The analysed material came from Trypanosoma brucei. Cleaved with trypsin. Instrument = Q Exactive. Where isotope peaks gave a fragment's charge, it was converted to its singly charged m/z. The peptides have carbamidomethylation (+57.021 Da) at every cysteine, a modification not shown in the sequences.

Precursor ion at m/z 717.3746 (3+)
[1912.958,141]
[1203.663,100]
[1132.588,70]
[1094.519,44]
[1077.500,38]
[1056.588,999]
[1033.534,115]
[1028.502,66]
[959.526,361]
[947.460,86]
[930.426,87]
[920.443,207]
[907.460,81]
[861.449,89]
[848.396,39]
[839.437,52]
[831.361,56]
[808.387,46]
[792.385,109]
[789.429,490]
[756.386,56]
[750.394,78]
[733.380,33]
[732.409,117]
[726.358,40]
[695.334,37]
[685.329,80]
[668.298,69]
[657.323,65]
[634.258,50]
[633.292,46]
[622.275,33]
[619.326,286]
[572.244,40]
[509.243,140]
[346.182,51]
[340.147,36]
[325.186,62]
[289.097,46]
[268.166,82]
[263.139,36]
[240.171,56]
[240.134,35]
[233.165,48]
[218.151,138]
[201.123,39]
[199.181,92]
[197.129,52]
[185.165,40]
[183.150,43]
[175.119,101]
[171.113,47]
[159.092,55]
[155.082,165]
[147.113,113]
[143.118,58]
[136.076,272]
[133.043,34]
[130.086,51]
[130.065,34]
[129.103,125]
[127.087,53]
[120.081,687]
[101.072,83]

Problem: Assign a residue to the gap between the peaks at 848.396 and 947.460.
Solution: For a gap of 99.064, the match is valine (V), with residue mass 99.068.

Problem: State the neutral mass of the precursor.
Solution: 2149.102 Da. Working: subtract the proton mass 1.00728 from the m/z, then multiply by 3.

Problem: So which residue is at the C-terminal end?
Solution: Residue: lysine (K).

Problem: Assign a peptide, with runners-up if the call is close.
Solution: ASQGNNLYVFPGIGLGCAIAK
Probability correct: 99%

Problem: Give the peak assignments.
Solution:
- 101.07: Imm-Q
- 120.08: Imm-F
- 127.09: PG-CO internal
- 129.10: y1-H2O
- 130.09: y1-NH3
- 133.04: Imm-C(cam)
- 136.08: Imm-Y
- 143.12: GI-CO internal
- 147.11: y1
- 155.08: PG internal
- 171.11: GI internal
- 201.12: y2-NH3
- 218.15: y2
- 263.14: YV internal
- 268.17: PGI internal
- 289.10: GCA internal
- 325.19: PGIG internal
- 572.24: b6
- 619.33: y6
- 668.30: b7-NH3
- 685.33: b7
- 732.41: y7
- 789.43: y8
- 831.36: b8-NH3
- 848.40: b8
- 930.43: b9-NH3
- 947.46: b9
- 1056.59: y11
- 1077.50: b10-NH3
- 1203.66: y12

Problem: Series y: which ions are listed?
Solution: y1, y2, y6, y7, y8, y11 and y12.